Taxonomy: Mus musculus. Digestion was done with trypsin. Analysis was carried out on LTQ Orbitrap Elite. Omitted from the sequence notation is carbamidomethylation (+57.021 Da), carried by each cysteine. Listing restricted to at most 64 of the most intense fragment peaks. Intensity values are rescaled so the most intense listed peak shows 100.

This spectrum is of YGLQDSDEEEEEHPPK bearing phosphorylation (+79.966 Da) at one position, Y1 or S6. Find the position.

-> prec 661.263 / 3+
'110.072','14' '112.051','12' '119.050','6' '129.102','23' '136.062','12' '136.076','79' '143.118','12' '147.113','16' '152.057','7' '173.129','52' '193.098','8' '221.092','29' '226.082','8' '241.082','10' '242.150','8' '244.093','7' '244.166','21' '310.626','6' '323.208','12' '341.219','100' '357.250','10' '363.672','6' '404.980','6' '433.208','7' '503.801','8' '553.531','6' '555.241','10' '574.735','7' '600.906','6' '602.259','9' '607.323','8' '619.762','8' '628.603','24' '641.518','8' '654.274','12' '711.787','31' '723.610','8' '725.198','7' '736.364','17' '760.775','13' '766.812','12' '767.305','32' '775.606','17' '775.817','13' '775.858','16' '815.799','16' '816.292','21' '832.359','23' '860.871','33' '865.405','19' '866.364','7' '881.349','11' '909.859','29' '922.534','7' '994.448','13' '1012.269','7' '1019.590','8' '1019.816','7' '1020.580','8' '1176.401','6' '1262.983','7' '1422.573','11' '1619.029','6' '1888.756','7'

Supporting ion data: b2 at 221.092, y12++ at 760.775 and y15++ at 909.859. Fit: S6, not Y1. site: S6 | peptide: YGLQDS[Phospho]DEEEEEHPPK.

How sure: 99%
Peak identities:
imm(H): 110.072
y1-H2O: 129.102
imm(Y): 136.076
y1: 147.113
a2: 193.098
b2: 221.092
internal LQ: 242.150
internal QD: 244.093
y2: 244.166
y3-H2O: 323.208
y3: 341.219
y7++: 433.208
y5: 607.323
y10++: 619.762
precursor-H3PO4+++: 628.603
y11-H3PO4++: 654.274
y12-H3PO4++: 711.787
y6: 736.364
y12++: 760.775
y13-H3PO4++: 775.817
y13-H2O++: 815.799
y13-NH3++: 816.292
y14-H3PO4++: 832.359
y15-H3PO4++: 860.871
y7: 865.405
y14++: 881.349
y15++: 909.859
y8: 994.448
y12-H3PO4: 1422.573